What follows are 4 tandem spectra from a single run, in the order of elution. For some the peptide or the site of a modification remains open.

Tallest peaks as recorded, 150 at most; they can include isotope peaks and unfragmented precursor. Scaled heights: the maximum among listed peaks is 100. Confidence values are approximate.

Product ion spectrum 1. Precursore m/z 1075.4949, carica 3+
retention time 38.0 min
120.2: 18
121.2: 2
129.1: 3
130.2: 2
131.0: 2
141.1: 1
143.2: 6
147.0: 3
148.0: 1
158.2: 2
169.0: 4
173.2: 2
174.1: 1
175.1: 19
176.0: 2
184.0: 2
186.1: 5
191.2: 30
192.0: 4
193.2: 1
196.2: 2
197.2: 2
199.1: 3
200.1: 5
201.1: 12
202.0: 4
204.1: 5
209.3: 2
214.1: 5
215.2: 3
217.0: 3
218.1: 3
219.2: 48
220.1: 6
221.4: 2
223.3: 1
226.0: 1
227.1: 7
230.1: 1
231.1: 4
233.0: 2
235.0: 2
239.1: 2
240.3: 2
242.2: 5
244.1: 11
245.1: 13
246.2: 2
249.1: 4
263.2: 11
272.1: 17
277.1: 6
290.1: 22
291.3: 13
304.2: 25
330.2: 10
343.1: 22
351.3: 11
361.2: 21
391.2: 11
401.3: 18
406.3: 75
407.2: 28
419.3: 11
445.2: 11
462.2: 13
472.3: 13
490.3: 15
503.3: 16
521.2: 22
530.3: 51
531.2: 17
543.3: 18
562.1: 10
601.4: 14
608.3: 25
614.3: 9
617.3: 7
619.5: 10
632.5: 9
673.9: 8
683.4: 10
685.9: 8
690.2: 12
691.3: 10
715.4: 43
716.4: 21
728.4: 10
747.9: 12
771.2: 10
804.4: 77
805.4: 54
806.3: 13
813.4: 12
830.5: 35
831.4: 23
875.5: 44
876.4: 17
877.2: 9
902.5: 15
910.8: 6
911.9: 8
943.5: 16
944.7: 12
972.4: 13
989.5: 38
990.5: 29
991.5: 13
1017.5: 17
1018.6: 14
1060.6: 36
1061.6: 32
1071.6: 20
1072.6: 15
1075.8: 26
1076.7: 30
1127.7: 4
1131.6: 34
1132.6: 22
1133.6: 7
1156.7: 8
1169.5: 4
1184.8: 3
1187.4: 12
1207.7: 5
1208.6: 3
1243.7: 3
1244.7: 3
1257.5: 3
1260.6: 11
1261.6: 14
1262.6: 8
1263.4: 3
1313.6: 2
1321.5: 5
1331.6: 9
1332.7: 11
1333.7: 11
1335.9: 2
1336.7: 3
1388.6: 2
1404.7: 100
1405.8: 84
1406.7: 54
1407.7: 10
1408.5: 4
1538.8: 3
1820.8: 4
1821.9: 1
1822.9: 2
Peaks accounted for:
175.1 → y1 +R
290.1 → y2 +D
361.2 → y3 +A
1060.6 → y9
902.5 → y17²⁺
231.1 → b2 +ET
1156.7 → b9
1261.6 → b22²⁺
272.1 → y2-H2O
1404.7 → b11-NH3
1405.8 → b11-NH3 iso1
Interpretation: ETEPDWLVWKHGC[+57.0215]PGGESVEEVGERADR - 65% or RATPHAAEAM[+15.9949]EC[+57.0215]LGGNGYVEDSGMPRLYR - 5% or something else - 30%
More than one peptide fits the precursor and some of the fragments.

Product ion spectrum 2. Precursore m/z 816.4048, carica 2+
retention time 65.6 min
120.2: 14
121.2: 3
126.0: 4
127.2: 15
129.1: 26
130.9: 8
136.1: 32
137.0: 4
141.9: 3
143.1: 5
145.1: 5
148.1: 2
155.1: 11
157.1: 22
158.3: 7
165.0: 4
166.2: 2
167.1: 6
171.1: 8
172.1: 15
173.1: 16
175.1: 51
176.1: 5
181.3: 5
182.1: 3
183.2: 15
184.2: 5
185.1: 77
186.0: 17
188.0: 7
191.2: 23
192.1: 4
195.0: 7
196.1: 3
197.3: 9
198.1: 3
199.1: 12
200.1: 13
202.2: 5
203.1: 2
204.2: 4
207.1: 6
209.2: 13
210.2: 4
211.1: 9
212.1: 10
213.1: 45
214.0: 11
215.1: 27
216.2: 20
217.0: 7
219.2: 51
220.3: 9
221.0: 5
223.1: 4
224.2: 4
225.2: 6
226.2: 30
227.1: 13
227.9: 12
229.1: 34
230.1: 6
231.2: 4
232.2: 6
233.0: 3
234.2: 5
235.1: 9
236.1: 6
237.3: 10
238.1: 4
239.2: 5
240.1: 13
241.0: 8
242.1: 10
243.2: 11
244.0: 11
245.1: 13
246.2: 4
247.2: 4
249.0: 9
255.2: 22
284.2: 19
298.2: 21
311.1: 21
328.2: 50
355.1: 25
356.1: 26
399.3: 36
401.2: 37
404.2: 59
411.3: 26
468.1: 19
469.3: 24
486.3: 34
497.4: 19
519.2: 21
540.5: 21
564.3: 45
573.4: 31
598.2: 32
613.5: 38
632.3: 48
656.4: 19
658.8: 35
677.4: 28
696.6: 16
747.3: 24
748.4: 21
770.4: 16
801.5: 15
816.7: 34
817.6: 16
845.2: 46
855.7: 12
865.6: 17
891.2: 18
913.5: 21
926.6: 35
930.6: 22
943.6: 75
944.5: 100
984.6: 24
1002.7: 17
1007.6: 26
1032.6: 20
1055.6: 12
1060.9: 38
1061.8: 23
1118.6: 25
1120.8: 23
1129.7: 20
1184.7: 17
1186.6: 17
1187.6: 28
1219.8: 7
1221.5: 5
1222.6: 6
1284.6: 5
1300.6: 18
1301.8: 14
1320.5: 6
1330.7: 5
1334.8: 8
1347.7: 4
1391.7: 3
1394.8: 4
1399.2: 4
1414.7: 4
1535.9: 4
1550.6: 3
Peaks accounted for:
175.1 → y1 +R
246.2 → y2 +A
404.2 → y4 +GT
519.2 → y5 +D
632.3 → y6 +I
747.3 → y7 +D
943.6 → y9 +PV
1186.6 → y12 +GGE
1300.6 → y13 +N
219.2 → b2 +FA
157.1 → y1-H2O
229.1 → y2-NH3
486.3 → b5-NH3
191.2 → a2
1301.8 → y13 iso1
Interpretation: FALNGGEPVDIDGTAR - 99%
Modifications: none
Bond coverage: 10 of 15

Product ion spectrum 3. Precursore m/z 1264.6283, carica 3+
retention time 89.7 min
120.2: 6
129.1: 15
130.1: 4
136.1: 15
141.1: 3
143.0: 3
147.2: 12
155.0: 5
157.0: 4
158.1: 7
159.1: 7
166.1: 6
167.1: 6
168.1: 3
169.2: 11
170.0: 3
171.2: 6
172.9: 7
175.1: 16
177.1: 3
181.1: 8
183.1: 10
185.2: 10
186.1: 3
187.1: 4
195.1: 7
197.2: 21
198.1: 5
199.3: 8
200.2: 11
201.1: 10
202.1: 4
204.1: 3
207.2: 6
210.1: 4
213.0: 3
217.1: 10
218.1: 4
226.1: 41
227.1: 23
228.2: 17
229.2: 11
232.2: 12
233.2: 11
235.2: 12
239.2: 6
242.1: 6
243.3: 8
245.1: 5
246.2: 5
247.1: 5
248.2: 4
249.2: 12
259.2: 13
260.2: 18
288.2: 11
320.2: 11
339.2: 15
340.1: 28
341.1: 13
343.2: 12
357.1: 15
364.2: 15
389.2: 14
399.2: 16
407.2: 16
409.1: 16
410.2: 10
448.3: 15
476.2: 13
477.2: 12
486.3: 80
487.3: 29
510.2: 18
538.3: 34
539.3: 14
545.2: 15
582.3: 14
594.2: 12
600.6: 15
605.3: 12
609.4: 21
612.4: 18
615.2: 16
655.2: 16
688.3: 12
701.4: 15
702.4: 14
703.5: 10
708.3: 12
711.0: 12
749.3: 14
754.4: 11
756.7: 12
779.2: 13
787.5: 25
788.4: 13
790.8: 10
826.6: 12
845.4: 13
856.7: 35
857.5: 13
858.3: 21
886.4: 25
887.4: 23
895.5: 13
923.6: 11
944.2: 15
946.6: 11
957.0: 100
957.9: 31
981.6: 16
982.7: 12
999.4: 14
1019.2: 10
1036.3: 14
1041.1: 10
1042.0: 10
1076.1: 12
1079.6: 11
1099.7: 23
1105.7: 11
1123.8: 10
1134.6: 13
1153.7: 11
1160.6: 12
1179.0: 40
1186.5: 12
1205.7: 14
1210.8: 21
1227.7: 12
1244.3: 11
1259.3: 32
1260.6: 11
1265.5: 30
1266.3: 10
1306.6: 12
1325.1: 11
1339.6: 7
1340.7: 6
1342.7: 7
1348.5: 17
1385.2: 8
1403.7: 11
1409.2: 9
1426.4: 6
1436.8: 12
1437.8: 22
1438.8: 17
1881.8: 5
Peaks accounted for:
147.2 → y1 +K
260.2 → y2 +L
389.2 → y3 +E
195.1 → y3²⁺
486.3 → y4 +P
923.6 → y8
1079.6 → y10 +VG
1339.6 → y12 +FL
1436.8 → y13 +P
787.5 → y14²⁺ +H
235.2 → b2 +FS
749.3 → b8
886.4 → b9 +H
999.4 → b10 +L
1227.7 → b12 +VE
1179.0 → b21²⁺
129.1 → y1-H2O
242.1 → y2-H2O
243.3 → y2-NH3
217.1 → b2-H2O
1426.4 → b26-H2O²⁺
207.2 → a2
605.3 → y5-H2O or b12-H2O²⁺
136.1 → immonium Y
487.3 → y4 iso1
1340.7 → y12 iso1
Interpretation: FSGTSPDGHLVEFVEYDPQIHPFLVGTQAHPELK - 90%
Modifications: none
Bond coverage: 14 of 33

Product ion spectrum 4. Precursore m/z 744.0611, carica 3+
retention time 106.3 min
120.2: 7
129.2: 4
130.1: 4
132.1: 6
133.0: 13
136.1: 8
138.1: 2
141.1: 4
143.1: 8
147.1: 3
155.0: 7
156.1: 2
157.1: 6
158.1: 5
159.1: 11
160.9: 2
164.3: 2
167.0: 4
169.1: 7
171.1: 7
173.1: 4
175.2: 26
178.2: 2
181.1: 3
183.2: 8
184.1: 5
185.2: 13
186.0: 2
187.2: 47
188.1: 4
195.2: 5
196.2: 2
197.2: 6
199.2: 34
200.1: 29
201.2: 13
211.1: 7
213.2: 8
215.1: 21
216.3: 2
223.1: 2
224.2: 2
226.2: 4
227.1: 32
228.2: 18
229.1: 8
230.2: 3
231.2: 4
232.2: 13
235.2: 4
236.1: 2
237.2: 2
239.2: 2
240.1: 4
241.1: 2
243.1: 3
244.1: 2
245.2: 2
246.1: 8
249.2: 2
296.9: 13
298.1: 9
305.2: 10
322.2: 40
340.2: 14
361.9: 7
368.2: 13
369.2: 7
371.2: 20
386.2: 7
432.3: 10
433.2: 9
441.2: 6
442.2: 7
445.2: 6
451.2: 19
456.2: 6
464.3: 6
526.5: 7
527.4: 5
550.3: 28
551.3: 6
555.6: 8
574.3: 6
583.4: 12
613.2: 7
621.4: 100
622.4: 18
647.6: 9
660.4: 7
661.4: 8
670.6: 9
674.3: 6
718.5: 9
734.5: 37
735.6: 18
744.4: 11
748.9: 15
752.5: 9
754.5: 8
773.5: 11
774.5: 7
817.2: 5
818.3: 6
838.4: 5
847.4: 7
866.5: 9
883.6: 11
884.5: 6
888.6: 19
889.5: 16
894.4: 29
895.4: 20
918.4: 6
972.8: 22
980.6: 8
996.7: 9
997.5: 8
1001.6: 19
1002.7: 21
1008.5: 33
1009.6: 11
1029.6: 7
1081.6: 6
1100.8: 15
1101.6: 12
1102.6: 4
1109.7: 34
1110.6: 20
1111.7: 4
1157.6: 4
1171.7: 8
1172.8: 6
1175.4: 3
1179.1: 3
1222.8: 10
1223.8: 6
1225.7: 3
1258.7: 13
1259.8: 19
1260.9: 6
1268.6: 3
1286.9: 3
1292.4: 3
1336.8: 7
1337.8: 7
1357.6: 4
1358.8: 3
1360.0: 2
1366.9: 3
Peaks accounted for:
175.2 → y1 +R
322.2 → y2 +F
451.2 → y3 +E
550.3 → y4 +V
621.4 → y5 +A
734.5 → y6 +I
894.4 → y7 +C[+57.0215]
1008.5 → y8 +N
1002.7 → y17²⁺
227.1 → b2 +LL
340.2 → b3 +L
647.6 → b6 +LGH
718.5 → b7 +A
980.6 → b9 +FD
1109.7 → b10 +E
1222.8 → b11 +L
1336.8 → b12 +N
748.9 → b13²⁺ +C[+57.0215]
157.1 → y1-H2O
305.2 → y2-NH3
199.2 → a2
551.3 → y4 iso1
622.4 → y5 iso1
735.6 → y6 iso1
895.4 → y7 iso1
1009.6 → y8 iso1
1110.6 → b10 iso1
1223.8 → b11 iso1
1337.8 → b12 iso1
Interpretation: LLLLGHAFDELNC[+57.0215]IAVEFR - 99%
Modifications: carbamidomethylation on C13
Bond coverage: 14 of 18

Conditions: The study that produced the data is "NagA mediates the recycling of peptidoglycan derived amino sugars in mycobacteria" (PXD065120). Source organism: Mycolicibacterium smegmatis. Sample details: material: whole cells; medium: Middlebrook 7H9; time: mid-exponential phase (OD600 0.8); genotype: wild type. The digestion used trypsin. Instrument: Orbitrap Fusion. The fragment scans are low resolution (about ±0.5 m/z).